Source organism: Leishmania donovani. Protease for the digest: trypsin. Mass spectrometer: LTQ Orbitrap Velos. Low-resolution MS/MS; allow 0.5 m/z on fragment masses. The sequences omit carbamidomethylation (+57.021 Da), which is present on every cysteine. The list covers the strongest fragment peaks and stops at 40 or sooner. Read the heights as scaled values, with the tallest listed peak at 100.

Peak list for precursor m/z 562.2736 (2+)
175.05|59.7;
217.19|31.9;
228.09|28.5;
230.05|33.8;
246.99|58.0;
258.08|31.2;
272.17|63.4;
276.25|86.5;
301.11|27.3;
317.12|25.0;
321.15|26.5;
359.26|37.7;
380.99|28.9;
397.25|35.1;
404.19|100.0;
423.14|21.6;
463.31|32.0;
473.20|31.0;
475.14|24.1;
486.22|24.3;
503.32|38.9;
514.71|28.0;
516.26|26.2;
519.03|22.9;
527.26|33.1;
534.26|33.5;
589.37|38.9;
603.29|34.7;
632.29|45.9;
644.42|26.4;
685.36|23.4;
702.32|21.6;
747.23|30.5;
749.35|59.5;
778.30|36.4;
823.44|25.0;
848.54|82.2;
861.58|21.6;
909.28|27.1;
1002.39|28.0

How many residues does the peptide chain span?
The peptide is 9 residues long.

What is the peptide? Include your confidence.
* QFTDEVQTR (firm, 99%)

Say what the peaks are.
175.05,y1
404.19,y3
503.32,y4
632.29,y5
317.12,y5^2
747.23,y6
848.54,y7
486.22,y4-17
359.26,b3-18
475.14,b4-17
603.29,b5-18
702.32,b6-18
276.25,y2 or b2

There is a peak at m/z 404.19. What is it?
The identity of the m/z 404.19 peak is y3: the last 3 residues (QTR), charge 1+.

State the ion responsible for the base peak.
At m/z 404.19: y3, corresponding to the last 3 residues (QTR), charge 1+.

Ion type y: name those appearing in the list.
y1, y3, y4, y5, y6 and y7.

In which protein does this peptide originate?
non-specific serine/threonine protein kinase (LdCL_300041800, A0A3S7X404), residues 408 to 416 (not unique: other genes encoding it, 4).